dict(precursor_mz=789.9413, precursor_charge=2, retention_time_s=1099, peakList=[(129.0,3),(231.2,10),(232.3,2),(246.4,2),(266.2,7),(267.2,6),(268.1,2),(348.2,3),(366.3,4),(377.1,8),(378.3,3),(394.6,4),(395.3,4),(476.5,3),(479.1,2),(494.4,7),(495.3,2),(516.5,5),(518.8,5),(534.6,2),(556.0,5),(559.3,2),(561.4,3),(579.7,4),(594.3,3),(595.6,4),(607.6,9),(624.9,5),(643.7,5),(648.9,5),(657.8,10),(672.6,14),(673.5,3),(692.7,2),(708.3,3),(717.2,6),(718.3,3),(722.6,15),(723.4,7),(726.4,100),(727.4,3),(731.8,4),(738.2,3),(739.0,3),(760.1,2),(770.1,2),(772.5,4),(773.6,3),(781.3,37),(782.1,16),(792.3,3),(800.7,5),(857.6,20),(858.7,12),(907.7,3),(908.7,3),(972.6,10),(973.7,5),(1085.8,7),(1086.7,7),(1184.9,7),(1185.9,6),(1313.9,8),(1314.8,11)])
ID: KHEVIDGKGVLNNR (almost certain)
Modifications: none
Chemical formula: C67H115N23O21
Calculated monoisotopic mass: 1577.8638 Da
Error: +2.7 ppm
Explained intensity: 64%
Backbone bonds with an ion: 9 of 13
Marked peaks: b2 266.2; b3 395.3; b4-H2O 476.5; b4 494.4; b4 iso1 495.3; y4 516.5; b5 607.6; y12++ 657.8; y6 672.6; y6 iso1 673.5; b6 722.6; b6 iso1 723.4; y13++ 726.4; precursor-H2O++ 781.3; y7 800.7; y8 857.6; y8 iso1 858.7; b8 907.7; y9 972.6; y9 iso1 973.7; y10 1085.8; y11 1184.9; y11 iso1 1185.9; y12 1313.9

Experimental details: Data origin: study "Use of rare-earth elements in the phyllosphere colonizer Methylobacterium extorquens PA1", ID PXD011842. Biological source: Methylorubrum extorquens PA1. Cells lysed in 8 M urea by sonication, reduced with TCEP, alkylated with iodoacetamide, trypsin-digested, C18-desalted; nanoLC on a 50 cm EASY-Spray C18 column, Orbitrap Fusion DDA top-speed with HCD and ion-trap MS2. Enzyme used for proteolysis: trypsin. Run on Orbitrap Fusion, fragmented with HCD. The fragment scans are low resolution (about ±0.5 m/z).